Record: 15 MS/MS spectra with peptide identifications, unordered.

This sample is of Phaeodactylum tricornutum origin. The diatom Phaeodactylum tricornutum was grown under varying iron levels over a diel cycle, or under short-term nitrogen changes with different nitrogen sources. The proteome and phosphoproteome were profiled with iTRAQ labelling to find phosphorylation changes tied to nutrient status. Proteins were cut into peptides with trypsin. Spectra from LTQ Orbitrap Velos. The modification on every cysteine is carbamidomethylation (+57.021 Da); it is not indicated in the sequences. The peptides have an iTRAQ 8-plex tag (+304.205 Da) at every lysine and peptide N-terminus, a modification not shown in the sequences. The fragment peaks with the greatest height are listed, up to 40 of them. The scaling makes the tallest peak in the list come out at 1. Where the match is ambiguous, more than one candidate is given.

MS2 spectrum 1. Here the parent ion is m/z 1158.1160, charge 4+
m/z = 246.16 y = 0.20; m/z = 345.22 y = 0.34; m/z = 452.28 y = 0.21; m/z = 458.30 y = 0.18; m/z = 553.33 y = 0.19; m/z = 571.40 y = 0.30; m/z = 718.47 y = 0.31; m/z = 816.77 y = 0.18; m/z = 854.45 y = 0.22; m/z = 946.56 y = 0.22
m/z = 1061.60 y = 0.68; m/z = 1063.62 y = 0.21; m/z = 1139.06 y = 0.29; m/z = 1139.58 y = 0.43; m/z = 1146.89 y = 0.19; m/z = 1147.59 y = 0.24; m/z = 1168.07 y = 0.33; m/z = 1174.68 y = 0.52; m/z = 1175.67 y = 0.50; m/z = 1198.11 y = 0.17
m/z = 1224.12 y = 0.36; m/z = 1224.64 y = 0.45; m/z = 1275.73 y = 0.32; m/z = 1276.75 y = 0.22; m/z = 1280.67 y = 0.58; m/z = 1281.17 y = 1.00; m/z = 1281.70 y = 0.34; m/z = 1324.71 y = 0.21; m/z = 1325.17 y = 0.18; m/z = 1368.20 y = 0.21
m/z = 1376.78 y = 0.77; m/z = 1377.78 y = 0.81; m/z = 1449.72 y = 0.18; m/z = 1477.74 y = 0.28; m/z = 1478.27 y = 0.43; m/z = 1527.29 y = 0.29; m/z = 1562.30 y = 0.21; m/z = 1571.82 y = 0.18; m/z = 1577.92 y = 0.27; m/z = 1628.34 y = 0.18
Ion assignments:
- 246.16: y2
- 345.22: y3
- 452.28: b1
- 458.30: y4
- 553.33: b2
- 571.40: y5
- 718.47: y6
- 946.56: y8
- 1061.60: y9
- 1174.68: y10
- 1224.12: b16++
- 1275.73: y11
- 1280.67: b17++
- 1281.17: b17++ 13C
- 1376.78: y12
- 1377.78: y12 13C
- 1477.74: b21++
- 1527.29: b22++
- 1562.30: b23-NH3++
Top candidate: FTPM[+15.9949]FEGLDEEIDKGIISSYGVSITTLDEVFLLVAR - 0.90
Error: -1.9 ppm

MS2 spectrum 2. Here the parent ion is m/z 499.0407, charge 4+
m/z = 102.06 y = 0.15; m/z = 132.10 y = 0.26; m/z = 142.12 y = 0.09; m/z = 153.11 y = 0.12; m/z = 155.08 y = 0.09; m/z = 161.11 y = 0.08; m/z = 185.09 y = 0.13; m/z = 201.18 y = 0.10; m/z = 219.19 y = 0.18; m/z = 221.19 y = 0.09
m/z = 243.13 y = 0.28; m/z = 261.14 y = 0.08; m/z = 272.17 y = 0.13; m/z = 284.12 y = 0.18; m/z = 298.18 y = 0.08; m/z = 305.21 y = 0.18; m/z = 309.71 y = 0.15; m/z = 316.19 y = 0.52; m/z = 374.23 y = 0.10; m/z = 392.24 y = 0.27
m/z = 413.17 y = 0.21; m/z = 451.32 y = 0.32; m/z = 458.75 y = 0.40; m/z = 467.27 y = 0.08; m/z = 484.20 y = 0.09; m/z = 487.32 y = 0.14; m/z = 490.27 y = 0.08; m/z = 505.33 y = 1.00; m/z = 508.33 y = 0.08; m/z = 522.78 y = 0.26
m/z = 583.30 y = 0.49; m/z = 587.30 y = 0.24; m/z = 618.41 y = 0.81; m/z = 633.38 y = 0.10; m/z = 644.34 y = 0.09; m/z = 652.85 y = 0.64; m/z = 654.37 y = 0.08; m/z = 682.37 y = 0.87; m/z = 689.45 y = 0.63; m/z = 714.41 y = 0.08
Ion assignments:
- 102.06: immonium E
- 132.10: y1
- 155.08: int. PG
- 243.13: y2-H2O
- 261.14: y2
- 284.12: int. PGE
- 305.21: whole tag
- 392.24: b1
- 413.17: int. PGEE
- 484.20: int. PGEEA
- 487.32: b2-H2O
- 505.33: b2
- 618.41: b3
- 633.38: int. EAK
- 644.34: y9-NH3++
- 652.85: y9++
- 689.45: b4
Top candidate: SILAPGEEAKQEL - 0.99
Error: -0.8 ppm

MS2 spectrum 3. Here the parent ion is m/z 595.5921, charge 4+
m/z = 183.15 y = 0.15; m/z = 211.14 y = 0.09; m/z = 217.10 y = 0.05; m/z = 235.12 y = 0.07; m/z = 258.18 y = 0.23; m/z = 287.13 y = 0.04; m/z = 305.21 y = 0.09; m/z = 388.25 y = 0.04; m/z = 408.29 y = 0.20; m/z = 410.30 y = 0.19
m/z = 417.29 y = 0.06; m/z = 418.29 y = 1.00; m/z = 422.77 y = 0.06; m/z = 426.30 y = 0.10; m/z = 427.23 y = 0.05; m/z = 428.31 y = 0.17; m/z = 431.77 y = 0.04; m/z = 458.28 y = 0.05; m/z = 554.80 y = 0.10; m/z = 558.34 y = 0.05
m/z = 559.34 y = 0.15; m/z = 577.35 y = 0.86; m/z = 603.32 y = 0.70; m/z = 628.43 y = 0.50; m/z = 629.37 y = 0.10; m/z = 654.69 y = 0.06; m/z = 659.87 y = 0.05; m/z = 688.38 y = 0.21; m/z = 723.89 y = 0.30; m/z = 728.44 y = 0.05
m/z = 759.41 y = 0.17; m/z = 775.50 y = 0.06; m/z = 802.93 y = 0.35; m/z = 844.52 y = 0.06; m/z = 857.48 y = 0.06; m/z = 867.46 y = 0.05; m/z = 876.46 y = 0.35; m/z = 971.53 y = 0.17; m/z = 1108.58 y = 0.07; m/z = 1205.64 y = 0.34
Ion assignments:
- 183.15: int. PI-CO
- 211.14: int. PI
- 235.12: int. PH
- 287.13: int. SAAG
- 418.29: b1
- 554.80: y10++
- 558.34: y5
- 603.32: y11++
- 628.43: b3
- 629.37: y6
- 654.69: y19+++
- 659.87: y12++
- 688.38: y13++
- 723.89: y14++
- 728.44: y7
- 759.41: y15++
- 775.50: b4
- 802.93: y16++
- 844.52: b5-H2O
- 857.48: y8
- 867.46: y17-H2O++
- 876.46: y17++
- 971.53: y9
- 1108.58: y10
- 1205.64: y11
Top candidate: IPIFSAAGLPHNEVAAQIAR - 0.99
Error: +0.7 ppm

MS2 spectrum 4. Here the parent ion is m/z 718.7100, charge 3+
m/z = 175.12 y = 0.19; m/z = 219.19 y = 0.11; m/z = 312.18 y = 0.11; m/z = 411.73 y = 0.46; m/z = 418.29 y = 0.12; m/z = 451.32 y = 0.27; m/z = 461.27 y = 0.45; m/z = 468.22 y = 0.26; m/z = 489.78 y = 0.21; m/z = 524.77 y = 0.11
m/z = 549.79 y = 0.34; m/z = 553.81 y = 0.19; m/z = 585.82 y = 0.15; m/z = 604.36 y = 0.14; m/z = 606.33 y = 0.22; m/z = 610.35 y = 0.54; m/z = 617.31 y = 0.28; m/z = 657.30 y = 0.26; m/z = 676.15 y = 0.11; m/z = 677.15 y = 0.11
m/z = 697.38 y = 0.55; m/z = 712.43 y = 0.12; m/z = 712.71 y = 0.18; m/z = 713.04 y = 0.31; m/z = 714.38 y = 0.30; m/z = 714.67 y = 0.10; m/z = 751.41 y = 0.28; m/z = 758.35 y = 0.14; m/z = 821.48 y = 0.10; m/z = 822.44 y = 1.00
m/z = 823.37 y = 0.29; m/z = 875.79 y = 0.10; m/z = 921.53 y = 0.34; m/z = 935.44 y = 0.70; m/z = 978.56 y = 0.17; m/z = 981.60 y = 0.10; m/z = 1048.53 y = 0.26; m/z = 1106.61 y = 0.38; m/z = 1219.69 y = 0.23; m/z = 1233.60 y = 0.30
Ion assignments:
- 175.12: y1
- 312.18: y2
- 418.29: b1
- 468.22: y7++
- 524.77: y8++
- 604.36: b3
- 617.31: y10++
- 697.38: prec-CH4SO+++
- 712.71: prec-H2O+++
- 713.04: prec-NH3+++
- 758.35: y6-CH4SO
- 921.53: b6
- 935.44: y7
- 978.56: b7
- 1048.53: y8
- 1106.61: b8
- 1219.69: b9
- 1233.60: y10
Top candidate: LDAFAVGQLIAM[+15.9949]YEHR - 0.99
Error: -7.6 ppm

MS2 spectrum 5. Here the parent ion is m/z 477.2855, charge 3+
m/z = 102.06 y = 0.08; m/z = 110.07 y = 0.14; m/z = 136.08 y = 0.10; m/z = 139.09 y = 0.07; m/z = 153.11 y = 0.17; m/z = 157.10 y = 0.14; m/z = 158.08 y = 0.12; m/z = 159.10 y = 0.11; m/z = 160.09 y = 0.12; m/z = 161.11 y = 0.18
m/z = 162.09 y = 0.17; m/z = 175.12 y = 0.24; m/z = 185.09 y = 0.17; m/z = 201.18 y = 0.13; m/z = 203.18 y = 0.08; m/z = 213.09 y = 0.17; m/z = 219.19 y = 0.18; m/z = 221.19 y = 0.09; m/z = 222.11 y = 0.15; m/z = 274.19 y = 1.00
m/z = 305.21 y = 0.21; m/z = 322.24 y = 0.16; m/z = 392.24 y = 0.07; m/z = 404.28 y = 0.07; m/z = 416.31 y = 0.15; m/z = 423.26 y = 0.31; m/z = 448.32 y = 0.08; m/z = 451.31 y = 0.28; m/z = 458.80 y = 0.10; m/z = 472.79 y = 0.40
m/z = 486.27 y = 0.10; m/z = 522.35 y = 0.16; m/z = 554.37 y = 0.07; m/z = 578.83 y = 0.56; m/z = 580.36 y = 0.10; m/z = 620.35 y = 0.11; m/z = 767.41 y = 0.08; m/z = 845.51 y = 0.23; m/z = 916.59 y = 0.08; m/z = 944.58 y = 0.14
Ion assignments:
- 102.06: immonium E
- 175.12: y1
- 185.09: int. PD-CO
- 213.09: int. PD
- 274.19: y2
- 305.21: whole tag
- 423.26: b5++
- 472.79: b6++
- 486.27: y4
- 578.83: b8++
- 845.51: b5
- 916.59: a6
- 944.58: b6
Top candidate: RLEAAVPDVR - 0.90
Error: -0.6 ppm

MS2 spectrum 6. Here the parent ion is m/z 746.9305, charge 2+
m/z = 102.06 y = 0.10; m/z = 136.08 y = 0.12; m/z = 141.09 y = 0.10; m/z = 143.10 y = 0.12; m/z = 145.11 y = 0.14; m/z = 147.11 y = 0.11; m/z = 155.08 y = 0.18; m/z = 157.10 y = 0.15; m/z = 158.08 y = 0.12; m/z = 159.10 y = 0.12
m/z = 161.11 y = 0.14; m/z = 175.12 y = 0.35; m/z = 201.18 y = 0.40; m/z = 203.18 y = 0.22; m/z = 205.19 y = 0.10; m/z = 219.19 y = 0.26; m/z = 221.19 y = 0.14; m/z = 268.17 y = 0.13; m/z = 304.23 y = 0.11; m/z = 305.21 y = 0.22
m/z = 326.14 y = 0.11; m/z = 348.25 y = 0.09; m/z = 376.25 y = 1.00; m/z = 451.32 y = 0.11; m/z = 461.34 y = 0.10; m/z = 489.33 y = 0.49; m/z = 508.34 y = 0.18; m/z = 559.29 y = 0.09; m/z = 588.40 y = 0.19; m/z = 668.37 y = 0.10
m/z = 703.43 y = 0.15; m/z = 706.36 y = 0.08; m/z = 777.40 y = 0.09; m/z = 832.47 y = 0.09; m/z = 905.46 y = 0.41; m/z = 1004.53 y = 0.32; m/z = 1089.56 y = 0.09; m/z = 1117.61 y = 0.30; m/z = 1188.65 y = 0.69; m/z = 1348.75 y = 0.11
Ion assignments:
- 157.10: int. VG
- 175.12: y1
- 305.21: whole tag
- 348.25: a1
- 376.25: b1
- 461.34: a2
- 489.33: b2
- 559.29: y6
- 588.40: b3
- 706.36: y7
- 777.40: y8
- 905.46: y10
- 1004.53: y11
- 1117.61: y12
Top candidate: ALVGAAFGAAGQR - 0.99
Error: -0.0 ppm

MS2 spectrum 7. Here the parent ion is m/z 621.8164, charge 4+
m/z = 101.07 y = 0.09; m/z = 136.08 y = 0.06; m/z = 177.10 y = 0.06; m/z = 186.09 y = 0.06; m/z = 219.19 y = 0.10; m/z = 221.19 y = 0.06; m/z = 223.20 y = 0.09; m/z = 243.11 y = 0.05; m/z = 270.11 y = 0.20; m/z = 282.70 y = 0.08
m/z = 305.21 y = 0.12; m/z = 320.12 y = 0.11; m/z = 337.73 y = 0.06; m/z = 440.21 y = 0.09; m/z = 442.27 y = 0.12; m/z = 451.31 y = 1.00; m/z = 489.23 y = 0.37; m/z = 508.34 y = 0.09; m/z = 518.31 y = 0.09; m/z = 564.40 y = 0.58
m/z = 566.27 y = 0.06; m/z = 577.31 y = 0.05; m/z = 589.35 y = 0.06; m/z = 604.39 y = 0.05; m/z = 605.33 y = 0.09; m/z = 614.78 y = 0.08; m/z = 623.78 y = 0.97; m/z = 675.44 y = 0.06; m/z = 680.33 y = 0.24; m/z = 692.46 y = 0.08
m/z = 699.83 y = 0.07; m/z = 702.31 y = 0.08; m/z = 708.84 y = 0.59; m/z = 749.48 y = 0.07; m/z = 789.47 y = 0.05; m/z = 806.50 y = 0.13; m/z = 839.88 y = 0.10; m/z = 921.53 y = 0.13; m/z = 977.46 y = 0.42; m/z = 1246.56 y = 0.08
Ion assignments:
- 101.07: immonium Q
- 136.08: immonium Y
- 186.09: int. GQ
- 243.11: int. GGQ
- 270.11: int. PGD
- 282.70: y2++
- 305.21: whole tag
- 320.12: int. GFD
- 440.21: int. PGDLG
- 442.27: b1
- 451.31: y1
- 489.23: b6++
- 564.40: y2
- 566.27: b8++
- 605.33: b2
- 614.78: b9-H2O++
- 623.78: b9++
- 675.44: y3-NH3
- 680.33: b10++
- 692.46: y3
- 699.83: b11-H2O++
- 708.84: b11++
- 749.48: y4
- 789.47: y5-NH3
- 806.50: y5
- 839.88: b13++
- 921.53: y6
- 977.46: b6
- 1246.56: b9
Top candidate: HYGEGEPGDLGFDGGQLK - 0.99
Error: -7.1 ppm

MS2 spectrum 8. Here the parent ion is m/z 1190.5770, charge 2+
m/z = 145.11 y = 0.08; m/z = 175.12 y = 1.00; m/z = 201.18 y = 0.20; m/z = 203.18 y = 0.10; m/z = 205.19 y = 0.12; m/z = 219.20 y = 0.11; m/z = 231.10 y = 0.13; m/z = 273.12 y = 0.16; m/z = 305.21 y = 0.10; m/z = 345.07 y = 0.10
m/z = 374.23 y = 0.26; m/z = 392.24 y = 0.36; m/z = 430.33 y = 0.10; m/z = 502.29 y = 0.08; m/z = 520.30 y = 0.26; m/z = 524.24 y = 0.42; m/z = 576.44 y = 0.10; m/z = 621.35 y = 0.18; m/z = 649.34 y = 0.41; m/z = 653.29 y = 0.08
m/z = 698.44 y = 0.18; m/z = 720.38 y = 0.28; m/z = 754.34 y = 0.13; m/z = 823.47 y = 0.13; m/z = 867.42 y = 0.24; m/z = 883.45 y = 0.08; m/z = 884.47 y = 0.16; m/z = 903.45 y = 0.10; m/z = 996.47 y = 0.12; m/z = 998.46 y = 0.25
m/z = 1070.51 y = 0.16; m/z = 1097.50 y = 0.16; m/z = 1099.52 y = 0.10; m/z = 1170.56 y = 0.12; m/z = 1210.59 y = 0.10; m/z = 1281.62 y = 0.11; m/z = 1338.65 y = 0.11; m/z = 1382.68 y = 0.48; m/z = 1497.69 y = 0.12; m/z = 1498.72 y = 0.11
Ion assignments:
- 175.12: y1
- 231.10: int. TE
- 273.12: y2-NH3
- 305.21: whole tag
- 392.24: b1
- 502.29: b2-H2O
- 520.30: b2
- 524.24: y4
- 621.35: a3
- 649.34: b3
- 653.29: y5
- 720.38: b4
- 754.34: y6
- 867.42: y7
- 883.45: b5
- 996.47: y8
- 998.46: b6
- 1097.50: y9
- 1099.52: b7
- 1170.56: b8
- 1210.59: y10
- 1281.62: y11
- 1382.68: y12
- 1497.69: y13
Top candidate: SQEAYDTAITELTESFDR - 0.99
Error: +0.4 ppm

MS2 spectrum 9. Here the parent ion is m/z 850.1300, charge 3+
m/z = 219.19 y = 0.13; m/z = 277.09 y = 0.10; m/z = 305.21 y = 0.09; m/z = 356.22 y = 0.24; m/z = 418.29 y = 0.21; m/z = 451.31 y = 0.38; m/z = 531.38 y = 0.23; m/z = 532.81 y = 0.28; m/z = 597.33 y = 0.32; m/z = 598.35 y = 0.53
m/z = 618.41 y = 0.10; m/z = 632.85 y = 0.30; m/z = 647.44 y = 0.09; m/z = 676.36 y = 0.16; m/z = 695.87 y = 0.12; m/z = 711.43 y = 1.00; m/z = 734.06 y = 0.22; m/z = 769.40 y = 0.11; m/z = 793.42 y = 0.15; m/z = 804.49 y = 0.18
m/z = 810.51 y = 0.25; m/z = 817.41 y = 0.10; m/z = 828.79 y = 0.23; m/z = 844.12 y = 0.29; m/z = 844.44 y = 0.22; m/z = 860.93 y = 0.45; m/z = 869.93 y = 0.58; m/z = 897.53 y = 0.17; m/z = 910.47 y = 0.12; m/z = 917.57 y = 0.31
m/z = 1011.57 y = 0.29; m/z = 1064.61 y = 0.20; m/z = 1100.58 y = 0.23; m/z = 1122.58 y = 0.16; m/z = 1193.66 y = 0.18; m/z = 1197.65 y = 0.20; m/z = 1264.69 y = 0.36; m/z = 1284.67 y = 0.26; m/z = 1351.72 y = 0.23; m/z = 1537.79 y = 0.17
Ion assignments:
- 277.09: int. M[+15.9949]E
- 305.21: whole tag
- 356.22: y3++
- 418.29: b1
- 451.31: y1
- 531.38: b2
- 598.35: y2
- 618.41: b3
- 711.43: y3
- 804.49: b4
- 810.51: y4
- 828.79: prec-CH4SO+++
- 844.12: prec-H2O+++
- 844.44: prec-NH3+++
- 897.53: y5
- 917.57: b5
- 1011.57: y6
- 1064.61: b6
- 1193.66: b7
- 1197.65: y8
- 1264.69: b8
- 1284.67: y9
- 1351.72: b9
- 1537.79: b11
Top candidate: ILSWLM[+15.9949]EASGENSVLM[+15.9949]K - 0.99
Error: +5.6 ppm

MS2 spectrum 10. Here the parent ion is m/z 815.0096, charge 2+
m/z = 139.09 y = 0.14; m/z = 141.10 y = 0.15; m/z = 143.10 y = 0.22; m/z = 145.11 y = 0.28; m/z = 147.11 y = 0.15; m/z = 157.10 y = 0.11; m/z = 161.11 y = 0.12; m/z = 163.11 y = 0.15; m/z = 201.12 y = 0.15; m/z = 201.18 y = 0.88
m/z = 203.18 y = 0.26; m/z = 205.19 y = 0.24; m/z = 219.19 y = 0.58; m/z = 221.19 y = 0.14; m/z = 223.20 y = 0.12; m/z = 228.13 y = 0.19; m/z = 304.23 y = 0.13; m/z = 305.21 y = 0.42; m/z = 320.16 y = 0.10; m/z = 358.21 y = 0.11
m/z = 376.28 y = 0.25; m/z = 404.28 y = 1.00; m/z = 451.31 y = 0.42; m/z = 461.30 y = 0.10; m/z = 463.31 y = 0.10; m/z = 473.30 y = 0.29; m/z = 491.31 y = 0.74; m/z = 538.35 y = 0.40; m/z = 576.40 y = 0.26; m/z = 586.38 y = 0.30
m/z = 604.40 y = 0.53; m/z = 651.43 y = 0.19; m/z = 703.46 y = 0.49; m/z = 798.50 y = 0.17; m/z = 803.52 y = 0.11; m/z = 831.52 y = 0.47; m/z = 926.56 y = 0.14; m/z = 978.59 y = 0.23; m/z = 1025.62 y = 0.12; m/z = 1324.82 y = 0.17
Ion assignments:
- 201.12: int. SI
- 228.13: int. VQ
- 305.21: whole tag
- 376.28: a1
- 404.28: b1
- 451.31: y1
- 463.31: a2
- 473.30: b2-H2O
- 491.31: b2
- 538.35: y2
- 576.40: a3
- 586.38: b3-H2O
- 604.40: b3
- 651.43: y3
- 703.46: b4
- 798.50: y4
- 803.52: a5
- 831.52: b5
- 926.56: y5
- 978.59: b6
- 1025.62: y6
Top candidate: VSIVQFLSK - 0.99
Error: -4.7 ppm

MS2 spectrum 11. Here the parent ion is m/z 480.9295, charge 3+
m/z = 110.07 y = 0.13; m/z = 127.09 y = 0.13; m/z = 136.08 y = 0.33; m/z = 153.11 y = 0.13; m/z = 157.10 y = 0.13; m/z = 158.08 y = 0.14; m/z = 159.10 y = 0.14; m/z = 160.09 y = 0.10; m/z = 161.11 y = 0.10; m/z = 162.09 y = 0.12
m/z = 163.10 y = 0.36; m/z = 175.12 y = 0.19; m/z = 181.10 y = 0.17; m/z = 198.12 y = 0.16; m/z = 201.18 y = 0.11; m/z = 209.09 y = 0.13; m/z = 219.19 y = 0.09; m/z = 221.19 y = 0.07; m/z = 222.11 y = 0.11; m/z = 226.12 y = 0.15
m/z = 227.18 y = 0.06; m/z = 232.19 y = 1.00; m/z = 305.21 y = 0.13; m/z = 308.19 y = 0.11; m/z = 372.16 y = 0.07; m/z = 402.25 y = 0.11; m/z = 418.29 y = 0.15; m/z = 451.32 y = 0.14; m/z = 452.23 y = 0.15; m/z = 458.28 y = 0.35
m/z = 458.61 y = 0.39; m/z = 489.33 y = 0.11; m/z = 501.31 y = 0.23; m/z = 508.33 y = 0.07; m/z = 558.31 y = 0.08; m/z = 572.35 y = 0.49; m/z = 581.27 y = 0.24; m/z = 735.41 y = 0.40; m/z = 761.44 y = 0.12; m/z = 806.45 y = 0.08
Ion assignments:
- 136.08: immonium Y
- 175.12: y1
- 305.21: whole tag
- 418.29: b1
- 452.23: y4
- 489.33: b2
- 581.27: y5
- 761.44: b5
Top candidate: LATGNVEGYGR - 0.99
Error: -0.6 ppm

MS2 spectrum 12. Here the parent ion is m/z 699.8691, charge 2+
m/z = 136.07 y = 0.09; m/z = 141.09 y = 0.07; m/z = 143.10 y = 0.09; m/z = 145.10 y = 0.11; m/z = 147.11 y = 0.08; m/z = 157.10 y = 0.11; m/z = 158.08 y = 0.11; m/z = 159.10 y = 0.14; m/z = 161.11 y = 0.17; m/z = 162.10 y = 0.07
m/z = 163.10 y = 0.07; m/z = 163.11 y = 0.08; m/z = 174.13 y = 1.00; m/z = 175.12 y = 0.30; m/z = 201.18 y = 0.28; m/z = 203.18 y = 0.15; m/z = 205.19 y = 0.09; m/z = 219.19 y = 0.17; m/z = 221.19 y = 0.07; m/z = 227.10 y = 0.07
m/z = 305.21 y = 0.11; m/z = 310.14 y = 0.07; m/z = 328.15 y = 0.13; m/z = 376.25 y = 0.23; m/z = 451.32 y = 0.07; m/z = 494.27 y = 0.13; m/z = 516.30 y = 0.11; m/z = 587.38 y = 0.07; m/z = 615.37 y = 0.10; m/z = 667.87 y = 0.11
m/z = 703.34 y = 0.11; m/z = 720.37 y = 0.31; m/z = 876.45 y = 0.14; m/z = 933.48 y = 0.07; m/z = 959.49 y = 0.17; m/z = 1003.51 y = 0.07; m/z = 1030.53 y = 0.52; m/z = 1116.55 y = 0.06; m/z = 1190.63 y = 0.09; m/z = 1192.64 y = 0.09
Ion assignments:
- 175.12: y1
- 310.14: int. PET-H2O
- 328.15: int. PET
- 376.25: b1
- 494.27: y4
- 615.37: b4-CH4SO
- 667.87: prec-CH4SO++
- 703.34: y6-NH3
- 720.37: y6
- 876.45: y8
- 959.49: y9-CH4SO
Top candidate: AM[+15.9949]GVPETFAR - 0.99
Error: -3.1 ppm

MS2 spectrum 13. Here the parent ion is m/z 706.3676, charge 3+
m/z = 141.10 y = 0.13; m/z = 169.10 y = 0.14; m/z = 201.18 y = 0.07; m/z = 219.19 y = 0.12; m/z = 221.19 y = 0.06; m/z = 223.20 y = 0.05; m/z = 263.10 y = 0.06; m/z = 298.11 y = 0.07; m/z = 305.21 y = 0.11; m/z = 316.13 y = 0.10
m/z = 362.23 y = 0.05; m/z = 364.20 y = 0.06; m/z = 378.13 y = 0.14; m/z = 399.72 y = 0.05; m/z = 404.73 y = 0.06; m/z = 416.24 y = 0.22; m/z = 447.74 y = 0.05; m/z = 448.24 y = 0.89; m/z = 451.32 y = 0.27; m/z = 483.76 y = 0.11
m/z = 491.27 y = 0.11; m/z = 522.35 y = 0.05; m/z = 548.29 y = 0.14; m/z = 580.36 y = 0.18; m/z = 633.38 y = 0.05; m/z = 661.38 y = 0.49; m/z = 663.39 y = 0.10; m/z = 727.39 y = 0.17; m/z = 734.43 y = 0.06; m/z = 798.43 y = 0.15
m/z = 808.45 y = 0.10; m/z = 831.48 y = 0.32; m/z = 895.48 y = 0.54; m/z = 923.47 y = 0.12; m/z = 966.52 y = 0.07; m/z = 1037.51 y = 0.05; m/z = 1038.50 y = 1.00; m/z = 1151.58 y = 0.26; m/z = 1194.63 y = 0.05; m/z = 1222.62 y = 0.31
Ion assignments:
- 141.10: int. AP-CO
- 169.10: int. AP
- 263.10: int. FD
- 305.21: whole tag
- 316.13: int. PAM[+15.9949]
- 362.23: b1
- 364.20: y3++
- 378.13: int. FDD
- 399.72: y4++
- 416.24: y5-CH4SO++
- 448.24: y5++
- 451.32: y1
- 483.76: y6++
- 491.27: b2
- 548.29: b3
- 580.36: y2
- 633.38: a4
- 661.38: b4
- 663.39: y3-CH4SO
- 727.39: y3
- 734.43: y4-CH4SO
- 798.43: y4
- 808.45: b5
- 831.48: y5-CH4SO
- 895.48: y5
- 923.47: b6
- 966.52: y6
- 1038.50: b7
- 1151.58: b8
- 1194.63: y8
- 1222.62: b9
Top candidate: GEGLFDDLAPAM[+15.9949]EK - 0.99
Error: -7.6 ppm

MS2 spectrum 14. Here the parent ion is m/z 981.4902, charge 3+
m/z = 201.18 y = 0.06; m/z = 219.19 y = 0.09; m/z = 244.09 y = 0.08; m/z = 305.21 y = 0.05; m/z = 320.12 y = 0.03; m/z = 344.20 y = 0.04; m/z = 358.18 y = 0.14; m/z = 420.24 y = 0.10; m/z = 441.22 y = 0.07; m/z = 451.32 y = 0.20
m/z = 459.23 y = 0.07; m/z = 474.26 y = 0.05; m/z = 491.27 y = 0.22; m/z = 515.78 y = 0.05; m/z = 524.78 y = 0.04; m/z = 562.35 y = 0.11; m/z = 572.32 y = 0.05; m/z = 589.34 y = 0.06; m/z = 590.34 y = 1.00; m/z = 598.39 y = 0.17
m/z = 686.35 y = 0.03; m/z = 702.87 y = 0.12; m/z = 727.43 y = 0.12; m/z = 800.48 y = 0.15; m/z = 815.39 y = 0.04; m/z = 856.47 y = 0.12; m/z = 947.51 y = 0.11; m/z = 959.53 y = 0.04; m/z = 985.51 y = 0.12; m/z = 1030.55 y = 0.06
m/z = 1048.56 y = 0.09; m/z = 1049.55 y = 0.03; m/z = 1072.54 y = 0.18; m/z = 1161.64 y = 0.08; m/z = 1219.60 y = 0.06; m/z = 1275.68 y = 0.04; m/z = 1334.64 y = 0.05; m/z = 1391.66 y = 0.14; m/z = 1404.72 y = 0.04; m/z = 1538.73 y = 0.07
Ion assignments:
- 244.09: int. NE
- 305.21: whole tag
- 320.12: int. FGD
- 358.18: int. PLM[+15.9949]
- 420.24: b1
- 451.32: y1
- 459.23: int. PLM[+15.9949]T
- 491.27: b2
- 562.35: a3
- 590.34: b3
- 598.39: y2
- 686.35: int. PLM[+15.9949]TLN
- 727.43: y3
- 800.48: b5
- 856.47: y4
- 947.51: b6
- 985.51: y5
- 1030.55: b7-H2O
- 1048.56: b7
- 1072.54: y6
- 1161.64: b8
- 1219.60: y7
- 1275.68: b9
- 1334.64: y8
- 1391.66: y9
- 1404.72: b10
- 1538.73: y10
Top candidate: DAVPLM[+15.9949]TLNEFGDFSEEEFK - 0.99
Error: -1.0 ppm

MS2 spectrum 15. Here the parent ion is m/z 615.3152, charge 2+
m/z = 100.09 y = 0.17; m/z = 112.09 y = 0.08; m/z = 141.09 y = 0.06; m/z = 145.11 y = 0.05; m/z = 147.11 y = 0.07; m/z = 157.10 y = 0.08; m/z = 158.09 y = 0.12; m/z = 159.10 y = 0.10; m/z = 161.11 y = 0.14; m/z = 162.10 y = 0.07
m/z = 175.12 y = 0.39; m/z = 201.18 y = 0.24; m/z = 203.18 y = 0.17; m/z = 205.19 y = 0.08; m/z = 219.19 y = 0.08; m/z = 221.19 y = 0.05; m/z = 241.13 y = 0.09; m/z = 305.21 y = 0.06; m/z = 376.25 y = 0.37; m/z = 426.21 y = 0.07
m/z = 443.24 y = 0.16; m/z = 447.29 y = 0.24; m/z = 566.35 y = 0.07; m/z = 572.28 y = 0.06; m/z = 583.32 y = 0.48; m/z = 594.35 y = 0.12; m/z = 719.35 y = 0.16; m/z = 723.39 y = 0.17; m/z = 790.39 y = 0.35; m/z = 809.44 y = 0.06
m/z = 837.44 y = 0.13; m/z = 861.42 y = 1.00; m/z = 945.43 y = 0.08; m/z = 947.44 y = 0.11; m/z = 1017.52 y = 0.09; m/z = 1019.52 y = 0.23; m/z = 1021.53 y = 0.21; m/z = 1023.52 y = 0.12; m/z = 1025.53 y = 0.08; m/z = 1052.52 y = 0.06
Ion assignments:
- 112.09: immonium R-NH3
- 158.09: y1-NH3
- 175.12: y1
- 376.25: b1
- 443.24: y4-CH4SO
- 447.29: b2
- 566.35: a3
- 572.28: y5-CH4SO
- 583.32: prec-CH4SO++
- 594.35: b3
- 723.39: b4
- 790.39: y7-CH4SO
- 809.44: a5
- 837.44: b5
Top candidate: AAFENAM[+15.9949]R - 0.99
Error: -1.5 ppm